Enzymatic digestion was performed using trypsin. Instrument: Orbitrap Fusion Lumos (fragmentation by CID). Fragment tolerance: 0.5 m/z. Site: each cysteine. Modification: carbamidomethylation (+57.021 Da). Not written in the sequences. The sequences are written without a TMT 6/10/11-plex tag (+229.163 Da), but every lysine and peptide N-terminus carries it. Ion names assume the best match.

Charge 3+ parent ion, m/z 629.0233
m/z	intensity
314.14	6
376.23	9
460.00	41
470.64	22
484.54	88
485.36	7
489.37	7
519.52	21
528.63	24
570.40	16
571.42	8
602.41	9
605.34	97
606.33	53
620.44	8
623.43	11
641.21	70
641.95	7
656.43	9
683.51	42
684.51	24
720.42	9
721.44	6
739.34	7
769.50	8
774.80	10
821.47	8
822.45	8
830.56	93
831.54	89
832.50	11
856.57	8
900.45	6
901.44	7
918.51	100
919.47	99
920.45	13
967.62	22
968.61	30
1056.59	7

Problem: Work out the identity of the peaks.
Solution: y5 at 605.34, y6 +D at 720.42, y7 +T at 821.47, y8 +P at 918.51, y8++ at 460.00, y9++ +H at 528.63, b3 +LLN at 570.40, b4 +I at 683.51, b5 +F at 830.56, b6 +H at 967.62, b6++ at 484.54, b9++ +PTD at 641.21, b12++ +PVA at 774.80, y8-H2O at 900.45, y8-NH3 at 901.44, y9-H2O++ at 519.52, parent-H2O+++ at 623.43, b4 isotope at 684.51

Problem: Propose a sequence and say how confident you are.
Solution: LLNIFHPTDPVAYR
Confidence: 0.99
Also possible: none close

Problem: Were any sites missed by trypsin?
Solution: None present.